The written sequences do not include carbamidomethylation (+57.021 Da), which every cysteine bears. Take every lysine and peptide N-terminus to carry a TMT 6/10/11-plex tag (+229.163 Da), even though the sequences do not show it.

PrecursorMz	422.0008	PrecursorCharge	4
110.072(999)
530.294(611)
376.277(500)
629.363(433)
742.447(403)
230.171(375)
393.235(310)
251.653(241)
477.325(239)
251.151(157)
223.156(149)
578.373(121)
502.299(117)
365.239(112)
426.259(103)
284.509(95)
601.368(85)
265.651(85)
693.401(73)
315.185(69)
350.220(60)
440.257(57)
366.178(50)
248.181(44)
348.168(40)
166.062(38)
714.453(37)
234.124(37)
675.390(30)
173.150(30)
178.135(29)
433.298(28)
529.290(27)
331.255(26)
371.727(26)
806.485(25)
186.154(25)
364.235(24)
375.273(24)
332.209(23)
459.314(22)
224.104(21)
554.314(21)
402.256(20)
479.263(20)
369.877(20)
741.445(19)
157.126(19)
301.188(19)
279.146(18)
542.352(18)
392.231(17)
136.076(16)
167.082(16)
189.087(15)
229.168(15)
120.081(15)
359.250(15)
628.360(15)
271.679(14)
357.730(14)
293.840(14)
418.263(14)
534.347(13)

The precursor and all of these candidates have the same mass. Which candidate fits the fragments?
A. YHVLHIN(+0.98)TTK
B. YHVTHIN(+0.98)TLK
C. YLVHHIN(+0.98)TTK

Answer A: YHVLHIN(+0.98)TTK.

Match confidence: 99%
Peaks accounted for:
110.072,imm. H
530.294,b2
376.277,y1
629.363,b3
742.447,b4
230.171,intact tag
393.235,b1
477.325,y2
251.151,internal LH
223.156,internal LH-CO
578.373,y3
502.299,a2
365.239,a1
601.368,a3
265.651,b2 2+
693.401,y4
315.185,b3 2+
350.220,internal HVL
440.257,b5 2+
366.178,internal HIN(+0.98)
714.453,a4
675.390,y4-H2O
371.727,b4 2+
806.485,y5
364.235,internal LHI
459.314,y2-H2O
554.314,b7 2+
479.263,internal LHIN(+0.98)
369.877,b7 3+
136.076,imm. Y
359.250,y1-NH3
293.840,b5 3+